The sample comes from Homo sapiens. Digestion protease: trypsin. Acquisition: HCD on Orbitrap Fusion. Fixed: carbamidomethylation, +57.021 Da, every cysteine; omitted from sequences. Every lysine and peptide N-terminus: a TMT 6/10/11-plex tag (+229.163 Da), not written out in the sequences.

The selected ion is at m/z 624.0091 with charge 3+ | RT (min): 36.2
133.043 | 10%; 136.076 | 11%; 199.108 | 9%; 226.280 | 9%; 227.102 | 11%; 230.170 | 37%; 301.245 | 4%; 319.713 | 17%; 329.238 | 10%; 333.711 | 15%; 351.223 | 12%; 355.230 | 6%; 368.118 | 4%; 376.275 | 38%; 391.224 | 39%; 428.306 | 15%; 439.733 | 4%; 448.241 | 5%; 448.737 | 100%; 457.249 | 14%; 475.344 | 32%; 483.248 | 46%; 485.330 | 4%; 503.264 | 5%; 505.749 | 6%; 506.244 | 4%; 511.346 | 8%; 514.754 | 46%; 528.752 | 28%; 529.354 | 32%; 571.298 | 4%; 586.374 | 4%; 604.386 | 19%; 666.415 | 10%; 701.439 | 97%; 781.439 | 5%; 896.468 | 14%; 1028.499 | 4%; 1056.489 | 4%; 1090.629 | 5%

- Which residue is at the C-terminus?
  K = lysine.

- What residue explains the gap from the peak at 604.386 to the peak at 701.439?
  Delta = 97.053; match: proline (P) (residue mass 97.053).

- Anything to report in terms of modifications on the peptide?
  Modifications to report: none.

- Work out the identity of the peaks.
  376.275: y1 +K, 475.344: y2 +V, 604.386: y3 +E, 701.439: y4 +P, 351.223: y4(2+), 329.238: b1 +V, 428.306: b2 +V, 529.354: b3 +T, 666.415: b4 +H, 333.711: b4(2+), 781.439: b5 +D, 391.224: b5(2+), 896.468: b6 +D, 448.737: b6(2+), 1056.489: b7 +C, 528.752: b7(2+), 586.374: y3-H2O, 511.346: b3-H2O, 439.733: b6-H2O(2+), 301.245: a1, 1028.499: a7, 199.108: internal PE-CO, 227.102: internal PE, 368.118: internal HDD, 133.043: Imm-C(cam), 230.170: intact tag

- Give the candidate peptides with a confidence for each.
  VVTHDDCIPEVK (99%)

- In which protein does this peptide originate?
  Inositol 1,4,5-trisphosphate-gated calcium channel ITPR2 (ITPR2, Q14571), residues 1409 to 1420.

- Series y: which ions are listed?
  y1, y2, y3 and y4.

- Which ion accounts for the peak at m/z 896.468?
  m/z 896.468 is identified as b6, representing the first 6 residues (VVTHDD), charge 1+.

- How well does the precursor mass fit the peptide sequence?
  With a calculated m/z of 624.0097, the error comes to -0.9 ppm.